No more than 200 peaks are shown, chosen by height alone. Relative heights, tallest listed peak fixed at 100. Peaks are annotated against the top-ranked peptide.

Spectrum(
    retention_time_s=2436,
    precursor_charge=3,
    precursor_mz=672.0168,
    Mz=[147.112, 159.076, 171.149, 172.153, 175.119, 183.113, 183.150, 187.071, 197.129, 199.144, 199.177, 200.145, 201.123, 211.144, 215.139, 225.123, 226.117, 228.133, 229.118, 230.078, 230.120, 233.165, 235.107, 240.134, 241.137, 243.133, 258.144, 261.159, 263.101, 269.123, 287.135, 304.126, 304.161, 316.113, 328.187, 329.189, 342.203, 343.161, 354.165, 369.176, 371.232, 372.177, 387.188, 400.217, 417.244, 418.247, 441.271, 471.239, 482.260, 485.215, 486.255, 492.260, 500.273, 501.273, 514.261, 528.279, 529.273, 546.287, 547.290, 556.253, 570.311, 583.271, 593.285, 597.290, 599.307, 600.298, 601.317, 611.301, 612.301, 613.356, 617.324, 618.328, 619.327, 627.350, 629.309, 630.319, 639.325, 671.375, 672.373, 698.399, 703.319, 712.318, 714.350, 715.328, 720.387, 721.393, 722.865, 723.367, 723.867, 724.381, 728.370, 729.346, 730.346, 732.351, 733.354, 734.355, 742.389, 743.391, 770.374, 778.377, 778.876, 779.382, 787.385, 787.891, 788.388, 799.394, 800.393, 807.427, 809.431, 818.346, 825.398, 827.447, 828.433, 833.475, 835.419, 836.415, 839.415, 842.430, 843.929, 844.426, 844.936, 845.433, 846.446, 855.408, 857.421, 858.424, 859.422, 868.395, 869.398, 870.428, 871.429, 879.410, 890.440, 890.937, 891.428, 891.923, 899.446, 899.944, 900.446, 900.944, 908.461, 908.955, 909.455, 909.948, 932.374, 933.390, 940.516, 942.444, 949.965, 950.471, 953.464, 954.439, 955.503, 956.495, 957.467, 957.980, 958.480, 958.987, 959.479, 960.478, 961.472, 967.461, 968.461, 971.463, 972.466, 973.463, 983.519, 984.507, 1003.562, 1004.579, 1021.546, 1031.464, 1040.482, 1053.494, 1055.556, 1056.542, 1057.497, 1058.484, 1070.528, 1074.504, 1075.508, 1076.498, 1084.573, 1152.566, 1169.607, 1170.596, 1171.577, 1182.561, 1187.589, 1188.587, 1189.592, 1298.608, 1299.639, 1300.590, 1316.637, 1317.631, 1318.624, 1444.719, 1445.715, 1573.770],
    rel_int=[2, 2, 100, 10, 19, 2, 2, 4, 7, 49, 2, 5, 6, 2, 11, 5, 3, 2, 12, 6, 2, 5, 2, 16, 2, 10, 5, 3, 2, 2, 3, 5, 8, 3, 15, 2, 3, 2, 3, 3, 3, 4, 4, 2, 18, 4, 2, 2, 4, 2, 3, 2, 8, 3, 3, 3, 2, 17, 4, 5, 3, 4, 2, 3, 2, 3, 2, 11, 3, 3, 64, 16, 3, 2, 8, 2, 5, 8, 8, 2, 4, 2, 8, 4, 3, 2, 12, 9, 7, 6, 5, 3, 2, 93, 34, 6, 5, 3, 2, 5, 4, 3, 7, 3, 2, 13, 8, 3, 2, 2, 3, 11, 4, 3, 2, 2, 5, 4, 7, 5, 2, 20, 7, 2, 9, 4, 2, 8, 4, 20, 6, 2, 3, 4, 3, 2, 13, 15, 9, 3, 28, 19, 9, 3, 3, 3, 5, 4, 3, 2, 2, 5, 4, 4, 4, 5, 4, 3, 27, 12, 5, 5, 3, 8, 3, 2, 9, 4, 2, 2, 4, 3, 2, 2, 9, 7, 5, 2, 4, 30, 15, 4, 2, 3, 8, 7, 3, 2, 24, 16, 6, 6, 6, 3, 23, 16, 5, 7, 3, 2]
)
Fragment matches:
171.149,a2
732.351,y6
617.324,y5
199.144,b2
733.354,y6 isotope
1074.504,y9
908.461,y15++
959.479,y8
1187.589,y10
1316.637,y11
845.433,y7
908.955,y15++ isotope
175.119,y1
417.244,y3
546.287,y4
618.328,y5 isotope
1188.587,y10 isotope
1317.631,y11 isotope
240.134,internal EK-H2O
328.187,b3
1075.508,y9 isotope
899.944,y15-H2O++ isotope
799.394,b14++
899.446,y15-H2O++
229.118,internal VE
960.478,y8 isotope
722.865,y12++
215.139,internal EL-CO
827.447,b7
243.133,internal EL
172.153,a2 isotope
723.367,y12++ isotope
909.455,y15++ 2nd isotope
1055.556,b9
900.446,y15-H2O++ 2nd isotope
1169.607,b10
304.161,y2
500.273,internal ELEK
787.385,y13++
723.867,y12++ 2nd isotope
1444.719,y12
843.929,y14++
734.355,y6 2nd isotope
1189.592,y10 2nd isotope
230.078,internal DN
1298.608,y11-H2O
201.123,internal VE-CO
844.426,y14++ isotope
258.144,internal EK
1318.624,y11 2nd isotope
200.145,b2 isotope
225.123,internal EL-H2O
778.377,y13-H2O++
547.290,y4 isotope
387.188,internal EKE
418.247,y3 isotope
372.177,internal ELE
187.071,internal DA
778.876,y13-H2O++ isotope
942.444,y8-NH3
715.328,y6-NH3
1152.566,b10-NH3
779.382,y13-H2O++ 2nd isotope
619.327,y5 2nd isotope
600.298,y5-NH3
528.279,b9++
369.176,internal EKE-H2O
900.944,y15-H2O++ 3rd isotope
787.891,y13++ isotope
1445.715,y12 isotope
287.135,y2-NH3
486.255,internal KEID
316.113,internal DAE
342.203,internal VEL
501.273,internal ELEK isotope
354.165,internal ELE-H2O
570.311,b5
400.217,y3-NH3
1573.770,y13
698.399,b6
329.189,b3 isotope
809.431,b7-H2O
441.271,b4
228.133,internal NL
835.419,y14-NH3++
471.239,y8-H2O++
241.137,internal EK-H2O isotope
159.076,internal DA-CO
343.161,internal IDN
230.120,internal VE isotope
599.307,y5-H2O
788.388,y13++ 2nd isotope
Top hit: VVELEKEIDNLDAELER
Conf.: 99%
Other contenders: none close
Mass error: +1.0 ppm | Measured neutral mass: 2013.029 Da

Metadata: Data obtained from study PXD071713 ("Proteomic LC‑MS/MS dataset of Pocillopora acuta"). The sample analysed here came from Pocillopora acuta. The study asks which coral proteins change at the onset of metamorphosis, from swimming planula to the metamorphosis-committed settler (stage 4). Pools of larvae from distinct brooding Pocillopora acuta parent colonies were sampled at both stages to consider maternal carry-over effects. Conditions of this sample: material: whole larvae (pool of 10); time: stage 4 settler. Protein cleavage by trypsin. Spectra were recorded on Q Exactive HF using HCD fragmentation.